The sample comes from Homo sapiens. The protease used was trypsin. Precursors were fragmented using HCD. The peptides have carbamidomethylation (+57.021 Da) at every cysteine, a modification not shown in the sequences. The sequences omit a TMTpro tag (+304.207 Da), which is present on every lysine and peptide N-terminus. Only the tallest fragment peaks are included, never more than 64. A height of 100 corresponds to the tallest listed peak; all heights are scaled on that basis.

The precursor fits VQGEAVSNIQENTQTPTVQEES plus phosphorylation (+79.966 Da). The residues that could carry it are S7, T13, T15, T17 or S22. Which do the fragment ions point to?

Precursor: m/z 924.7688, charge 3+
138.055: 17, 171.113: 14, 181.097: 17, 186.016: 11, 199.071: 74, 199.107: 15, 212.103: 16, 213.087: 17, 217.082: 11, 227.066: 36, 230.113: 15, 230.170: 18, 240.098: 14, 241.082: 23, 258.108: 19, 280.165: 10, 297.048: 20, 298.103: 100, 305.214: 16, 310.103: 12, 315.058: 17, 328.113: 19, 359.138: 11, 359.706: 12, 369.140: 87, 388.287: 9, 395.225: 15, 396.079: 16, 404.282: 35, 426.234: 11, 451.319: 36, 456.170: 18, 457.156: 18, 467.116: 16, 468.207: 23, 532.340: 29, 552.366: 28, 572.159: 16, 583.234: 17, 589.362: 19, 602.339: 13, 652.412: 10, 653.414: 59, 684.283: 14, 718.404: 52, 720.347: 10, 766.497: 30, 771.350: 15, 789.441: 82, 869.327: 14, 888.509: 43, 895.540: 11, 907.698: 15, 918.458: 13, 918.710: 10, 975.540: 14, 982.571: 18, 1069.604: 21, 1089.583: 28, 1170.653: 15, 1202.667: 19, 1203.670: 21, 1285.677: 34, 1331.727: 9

The site of modification is S22; the peptide is VQGEAVSNIQENTQTPTVQEES[Phospho]. Modification at S22 explains y1 at 186.016, y2 at 315.058 and y4 at 572.159; modification at T17 does not. Supporting ion data: y2 at 315.058, y4 at 572.159 and y7 at 869.327. Fit: S22, not T15. There is a fit between y2 at 315.058, y4 at 572.159 and y7 at 869.327 and S22, and none between y2 at 315.058, y4 at 572.159 and y7 at 869.327 and T13.

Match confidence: very high
Peak labels:
y1: 186.016
y2-H3PO4: 217.082
GEA-H2O internal: 240.098
GEA internal: 258.108
y2-H2O: 297.048
intact tag: 305.214
y2: 315.058
b1: 404.282
PTVQ internal: 426.234
b2: 532.340
y4: 572.159
b3: 589.362
b4: 718.404
y7-H3PO4: 771.350
b5: 789.441
y7: 869.327
b6: 888.509
b7: 975.540
b8: 1089.583
b9: 1202.667
b9+i: 1203.670